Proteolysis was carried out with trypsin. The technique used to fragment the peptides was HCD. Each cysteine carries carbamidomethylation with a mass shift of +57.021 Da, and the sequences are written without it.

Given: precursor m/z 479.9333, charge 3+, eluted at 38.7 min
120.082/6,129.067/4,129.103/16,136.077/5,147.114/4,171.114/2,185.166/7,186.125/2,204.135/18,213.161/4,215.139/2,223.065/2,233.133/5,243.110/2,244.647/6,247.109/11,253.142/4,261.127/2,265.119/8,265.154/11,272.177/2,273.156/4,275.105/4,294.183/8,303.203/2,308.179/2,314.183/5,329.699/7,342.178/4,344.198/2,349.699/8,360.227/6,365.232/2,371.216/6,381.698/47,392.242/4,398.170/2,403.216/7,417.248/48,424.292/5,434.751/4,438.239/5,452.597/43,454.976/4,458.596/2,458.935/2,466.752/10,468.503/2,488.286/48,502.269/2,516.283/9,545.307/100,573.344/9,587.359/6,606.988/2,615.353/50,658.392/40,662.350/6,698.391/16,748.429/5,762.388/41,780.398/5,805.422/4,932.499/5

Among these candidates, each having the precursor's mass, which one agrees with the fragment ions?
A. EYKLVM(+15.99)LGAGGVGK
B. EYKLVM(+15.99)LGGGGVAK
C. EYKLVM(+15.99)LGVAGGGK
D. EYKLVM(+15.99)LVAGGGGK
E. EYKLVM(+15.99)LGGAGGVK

A, i.e. EYKLVM(+15.99)LGAGGVGK. b and y ions that find a matching peak: 15 for A, 11 for B, 12 for C, 10 for D and 13 for E.

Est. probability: 0.99
Fragment annotation: [(129.07, "int GA"), (129.10, "y1-H2O"), (136.08, "imm(Y)"), (147.11, "y1"), (171.11, "int LG"), (185.17, "int LV-CO"), (186.13, "y2-H2O"), (204.14, "y2"), (213.16, "int LV"), (233.13, "int M(+15.99)L-CO"), (243.11, "int GAGG"), (244.65, "y6^2"), (261.13, "int M(+15.99)L"), (265.12, "a2"), (273.16, "y7^2"), (275.11, "b2-H2O"), (303.20, "y3"), (308.18, "b5-H2O^2"), (329.70, "y8^2"), (360.23, "y4"), (371.22, "y9-CH4SO^2"), (381.70, "b6-H2O^2"), (403.22, "y9^2"), (417.25, "y5"), (438.24, "b7-H2O^2"), (466.75, "b8-H2O^2"), (488.29, "y6"), (502.27, "b9-H2O^2"), (516.28, "b4-H2O"), (545.31, "y7"), (573.34, "y12^2"), (615.35, "b5-H2O"), (658.39, "y8"), (762.39, "b6-H2O"), (780.40, "b6"), (805.42, "y9"), (932.50, "b8-H2O")]